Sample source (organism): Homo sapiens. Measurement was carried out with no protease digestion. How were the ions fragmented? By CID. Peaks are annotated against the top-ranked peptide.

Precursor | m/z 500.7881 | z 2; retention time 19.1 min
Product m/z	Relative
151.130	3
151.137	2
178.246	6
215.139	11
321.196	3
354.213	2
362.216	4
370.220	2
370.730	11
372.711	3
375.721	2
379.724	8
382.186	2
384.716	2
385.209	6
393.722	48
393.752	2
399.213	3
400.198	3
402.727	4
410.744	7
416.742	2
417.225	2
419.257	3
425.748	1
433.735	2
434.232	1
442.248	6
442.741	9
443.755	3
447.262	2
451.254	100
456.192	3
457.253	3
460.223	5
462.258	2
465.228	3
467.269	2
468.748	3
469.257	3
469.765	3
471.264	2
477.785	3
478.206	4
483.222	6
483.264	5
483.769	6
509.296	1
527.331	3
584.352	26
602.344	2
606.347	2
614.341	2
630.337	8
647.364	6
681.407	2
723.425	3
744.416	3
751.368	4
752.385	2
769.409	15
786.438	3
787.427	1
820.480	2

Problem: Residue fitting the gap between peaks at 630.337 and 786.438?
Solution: Delta = 156.101; match: arginine (R) (residue mass 156.101).

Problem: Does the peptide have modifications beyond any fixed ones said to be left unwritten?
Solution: No reportable modification.

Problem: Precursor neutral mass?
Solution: 999.562 Da [(m/z − 1.00728) × 2].

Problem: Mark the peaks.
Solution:
y2 215.14
y5 527.33
y6 584.35
y7++ 370.73
y8++ 419.26
b3 417.23
b6 630.34
b7 786.44
b7++ 393.72
b8++ 442.25
y3-NH3 354.21
y7-NH3 723.43
y7-NH3++ 362.22
y8-NH3 820.48
y8-NH3++ 410.74
b3-H2O 399.21
b3-NH3 400.20
b7-NH3 769.41
b7-H2O++ 384.72
b7-NH3++ 385.21
b8-NH3++ 433.74
a6 602.34
int. RGGV 370.22

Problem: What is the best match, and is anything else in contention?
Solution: YPRGGVRPV (very strong)

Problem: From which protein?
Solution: GEM-interacting protein (GMIP, Q9P107), residues 872 to 880.

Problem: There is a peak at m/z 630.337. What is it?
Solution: m/z 630.337 is due to b6, that is, the first 6 residues (YPRGGV), charge 1+.

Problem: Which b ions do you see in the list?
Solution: b3, b6, b7 and b8.